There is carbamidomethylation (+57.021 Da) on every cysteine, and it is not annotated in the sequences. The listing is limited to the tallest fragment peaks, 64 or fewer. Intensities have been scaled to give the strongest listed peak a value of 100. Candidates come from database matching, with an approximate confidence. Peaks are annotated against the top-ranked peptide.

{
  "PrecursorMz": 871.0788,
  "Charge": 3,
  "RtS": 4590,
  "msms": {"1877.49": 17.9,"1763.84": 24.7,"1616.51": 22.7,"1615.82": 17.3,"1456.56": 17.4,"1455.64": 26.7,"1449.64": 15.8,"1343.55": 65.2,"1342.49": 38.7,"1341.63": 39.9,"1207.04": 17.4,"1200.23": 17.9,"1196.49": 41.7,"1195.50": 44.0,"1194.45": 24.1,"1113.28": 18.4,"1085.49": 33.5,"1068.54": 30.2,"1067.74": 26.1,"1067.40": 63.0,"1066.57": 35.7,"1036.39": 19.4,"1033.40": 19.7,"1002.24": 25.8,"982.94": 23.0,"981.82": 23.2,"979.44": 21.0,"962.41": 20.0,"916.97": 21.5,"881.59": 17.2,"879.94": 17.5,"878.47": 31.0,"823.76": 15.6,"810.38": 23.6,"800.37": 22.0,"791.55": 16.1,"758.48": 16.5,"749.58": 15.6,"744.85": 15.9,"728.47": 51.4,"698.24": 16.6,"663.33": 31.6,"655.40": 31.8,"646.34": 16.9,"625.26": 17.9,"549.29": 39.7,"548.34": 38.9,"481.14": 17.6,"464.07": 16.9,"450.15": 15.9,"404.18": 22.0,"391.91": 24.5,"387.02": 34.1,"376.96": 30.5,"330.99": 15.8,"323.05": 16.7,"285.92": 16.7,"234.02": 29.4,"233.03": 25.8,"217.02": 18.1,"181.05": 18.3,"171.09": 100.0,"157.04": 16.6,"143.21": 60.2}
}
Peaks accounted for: 548.34 is y4; 663.33 is y5 +D; 791.55 is y6 +K; 878.47 is y7 +S; 979.44 is y8 +T; 1066.57 is y9 +S; 1195.50 is y10 +Q(deam); 1455.64 is y12 +LF; 728.47 is y12++; 1615.82 is y13 +C; 655.40 is y16+++ +SNF; 1033.40 is y17++ +T; 1113.28 is y18++ +C; 171.09 is b2 +AV; 387.02 is b4 +TD; 157.04 is y1-H2O; 646.34 is y5-NH3; 962.41 is y8-NH3; 143.21 is a2; 1196.49 is y10 iso1; 1456.56 is y12 iso1
Candidate peptides:
  AVTDCTSNFCLFQ(deam)STSKDLLFR (fairly high, 90%)
PTMs: deamidation on Q13
Chemical formula: C113H175N29O38S2
Calculated monoisotopic mass: 2610.2094 Da
Precursor error: +2.0 ppm
Intensity explained: 40%
Backbone bonds with an ion: 13 of 21
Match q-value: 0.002

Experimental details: The protein sample was treated with trypsin for digestion. Fragmented by HCD. Fragment masses are of low resolution, good to about 0.5 m/z.